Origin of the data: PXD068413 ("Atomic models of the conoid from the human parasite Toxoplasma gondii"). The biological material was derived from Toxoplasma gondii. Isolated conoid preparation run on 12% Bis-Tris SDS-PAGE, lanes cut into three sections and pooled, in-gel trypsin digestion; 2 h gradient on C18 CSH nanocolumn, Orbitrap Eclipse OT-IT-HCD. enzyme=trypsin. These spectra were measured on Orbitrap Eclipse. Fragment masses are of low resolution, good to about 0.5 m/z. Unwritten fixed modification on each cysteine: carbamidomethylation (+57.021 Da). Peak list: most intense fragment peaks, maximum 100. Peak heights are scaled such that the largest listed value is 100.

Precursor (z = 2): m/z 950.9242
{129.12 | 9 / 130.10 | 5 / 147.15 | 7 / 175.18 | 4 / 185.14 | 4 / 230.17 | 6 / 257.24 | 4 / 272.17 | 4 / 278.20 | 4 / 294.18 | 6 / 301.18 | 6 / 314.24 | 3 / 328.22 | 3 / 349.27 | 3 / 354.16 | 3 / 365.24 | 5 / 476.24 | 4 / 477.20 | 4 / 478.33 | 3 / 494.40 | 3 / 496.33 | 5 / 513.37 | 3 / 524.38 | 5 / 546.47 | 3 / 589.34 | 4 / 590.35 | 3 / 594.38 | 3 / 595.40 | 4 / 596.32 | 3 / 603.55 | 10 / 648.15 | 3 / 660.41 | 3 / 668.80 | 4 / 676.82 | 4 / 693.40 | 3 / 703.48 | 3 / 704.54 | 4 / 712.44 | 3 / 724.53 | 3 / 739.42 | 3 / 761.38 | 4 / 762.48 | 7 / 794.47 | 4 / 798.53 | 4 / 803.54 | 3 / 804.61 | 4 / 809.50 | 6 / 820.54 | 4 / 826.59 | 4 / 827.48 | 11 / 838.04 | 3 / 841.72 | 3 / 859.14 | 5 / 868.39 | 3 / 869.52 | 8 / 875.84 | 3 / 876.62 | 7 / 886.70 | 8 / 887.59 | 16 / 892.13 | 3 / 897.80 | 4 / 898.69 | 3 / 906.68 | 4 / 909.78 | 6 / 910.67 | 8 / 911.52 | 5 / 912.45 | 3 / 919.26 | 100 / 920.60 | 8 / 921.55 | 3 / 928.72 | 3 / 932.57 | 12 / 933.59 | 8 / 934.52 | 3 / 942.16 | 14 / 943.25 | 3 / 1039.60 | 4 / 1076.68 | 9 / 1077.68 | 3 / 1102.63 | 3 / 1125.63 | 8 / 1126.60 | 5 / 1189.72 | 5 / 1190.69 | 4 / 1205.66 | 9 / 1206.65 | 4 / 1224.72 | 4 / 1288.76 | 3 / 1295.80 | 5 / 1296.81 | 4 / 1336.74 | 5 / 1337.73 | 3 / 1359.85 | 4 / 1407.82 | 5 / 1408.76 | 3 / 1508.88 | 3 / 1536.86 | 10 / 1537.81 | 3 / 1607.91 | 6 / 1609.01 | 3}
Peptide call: LAEQAERYDEMAEAM(ox)K - 99%
Elemental formula: C78H125N21O30S2
Theoretical neutral mass: 1899.8343 Da
Precursor mass error: -0.2 ppm
Matched intensity: 24%
Backbone bonds with an ion: 11 of 15
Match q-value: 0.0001
Protein: 14-3-3 protein (TGME49_263090, A0A125YLJ4)
Protein's organism: Toxoplasma gondii
Neutral mass: 1899.834 Da
Residues whose order the peaks leave open: L1-A2, Q4-A5, E6-R7, Y8-D9
Peak labels: 942.16 (parent-H2O^2+), 603.55 (b10^2+), 1536.86 (b13), 1205.66 (b10), 129.12 (y1-H2O), 1076.68 (b9), 147.15 (y1), 294.18 (y2), 1607.91 (b14), 1407.82 (b12), 1336.74 (b11), 365.24 (y3), 496.33 (b5-NH3), 1206.65 (b10 M+1), 185.14 (b2), 798.53 (b7), 1408.76 (b12 M+1), 513.37 (b5), 1077.68 (b9 M+1), 1609.01 (b14 M+1), 314.24 (b3), 1537.81 (b13 M+1), 494.40 (y4), 1337.73 (b11 M+1)